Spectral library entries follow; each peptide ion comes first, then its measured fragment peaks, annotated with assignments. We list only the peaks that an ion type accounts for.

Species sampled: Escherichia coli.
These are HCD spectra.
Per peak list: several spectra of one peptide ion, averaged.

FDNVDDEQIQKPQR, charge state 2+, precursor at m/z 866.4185
120.081 235 immonium F
175.119 332 y1
186.124 153 int NV-CO
214.119 77 int NV
226.120 75 int PQ
230.077 54 int DN
235.108 68 a2
263.102 192 b2
377.146 429 b3
383.206 52 y3-NH3
400.230 999 y3
448.220 169 a4
476.216 84 b4
528.325 307 y4
571.302 80 y9²⁺
591.242 65 b5
628.818 74 y10²⁺
639.359 66 y5-NH3
656.384 331 y5
678.350 60 y11²⁺
678.855 63 y11²⁺ isotope
735.372 220 y12²⁺
769.470 203 y6
792.889 88 y13²⁺
793.384 96 y13²⁺ isotope
818.290 48 b7-NH3
897.527 189 y7
963.359 48 b8
1026.568 158 y8
1076.461 53 b9
1141.594 187 y9
1239.602 55 y10-NH3
1256.623 482 y10
Assignment confidence: 99%